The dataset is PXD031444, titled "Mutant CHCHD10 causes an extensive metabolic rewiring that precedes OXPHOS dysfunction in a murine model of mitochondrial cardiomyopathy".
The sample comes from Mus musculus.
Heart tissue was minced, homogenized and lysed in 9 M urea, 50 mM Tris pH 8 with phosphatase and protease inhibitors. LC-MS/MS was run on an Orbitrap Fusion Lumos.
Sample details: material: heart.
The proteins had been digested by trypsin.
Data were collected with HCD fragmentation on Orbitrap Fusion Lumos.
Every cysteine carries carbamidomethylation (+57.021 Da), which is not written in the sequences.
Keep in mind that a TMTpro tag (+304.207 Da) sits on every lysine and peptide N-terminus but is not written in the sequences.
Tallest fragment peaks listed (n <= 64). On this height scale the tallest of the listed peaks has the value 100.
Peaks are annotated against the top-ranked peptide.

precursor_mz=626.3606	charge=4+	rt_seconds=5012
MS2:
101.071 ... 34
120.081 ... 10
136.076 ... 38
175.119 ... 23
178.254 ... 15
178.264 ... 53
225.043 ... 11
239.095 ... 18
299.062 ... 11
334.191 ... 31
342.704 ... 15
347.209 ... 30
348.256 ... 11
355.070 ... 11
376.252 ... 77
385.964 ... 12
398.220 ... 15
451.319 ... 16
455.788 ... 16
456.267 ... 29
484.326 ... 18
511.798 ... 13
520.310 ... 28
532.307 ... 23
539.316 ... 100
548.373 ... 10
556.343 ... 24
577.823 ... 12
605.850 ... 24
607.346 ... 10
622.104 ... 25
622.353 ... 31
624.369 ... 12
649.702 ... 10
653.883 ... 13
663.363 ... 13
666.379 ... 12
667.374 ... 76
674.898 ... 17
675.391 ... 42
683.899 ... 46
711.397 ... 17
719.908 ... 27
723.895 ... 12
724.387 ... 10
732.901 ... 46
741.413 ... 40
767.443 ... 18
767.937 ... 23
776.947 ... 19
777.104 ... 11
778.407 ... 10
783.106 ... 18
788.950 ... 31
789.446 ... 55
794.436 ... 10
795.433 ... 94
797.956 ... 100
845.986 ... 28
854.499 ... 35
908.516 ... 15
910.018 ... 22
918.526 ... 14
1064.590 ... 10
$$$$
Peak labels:
175.119 y1 +R
484.326 y4 +PVL
455.788 y7^2+ +NRR
520.310 y8^2+ +E
347.209 y8^3+
577.823 y9^2+ +D
683.899 y11^2+ +VL
456.267 y11^3+
741.413 y12^2+ +D
797.956 y13^2+ +L
532.307 y13^3+
854.499 y14^2+ +I
918.526 y15^2+ +Q
376.252 b1 +A
539.316 b2 +Y
667.374 b3 +Q
795.433 b4 +Q
908.516 b5 +I
511.798 y8-NH3^2+
674.898 y11-H2O^2+
675.391 y11-NH3^2+
732.901 y12-NH3^2+
788.950 y13-H2O^2+
789.446 y13-NH3^2+
845.986 y14-NH3^2+
910.018 y15-NH3^2+
778.407 b4-NH3
348.256 a1
767.443 a4
622.104 parent-NH3^4+
101.071 immonium Q
136.076 immonium Y
622.353 parent-NH3^4+ isotope
Peptide: AYQQILDVLDENRRPVLR (confidence 0.99)
Mods: only the fixed ones | Formula: C104[13C]7H185N31[15N]2O32 | Mass error: +3.8 ppm | Share of listed intensity explained: 70% | Cleavages seen: 12 of 17 | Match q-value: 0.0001 | Source protein: Mitochondrial fission factor (Mff, Q6PCP5) | Location: 187-204 | Order not shown by the fragments: V8-L9, N12-R14, P15-L17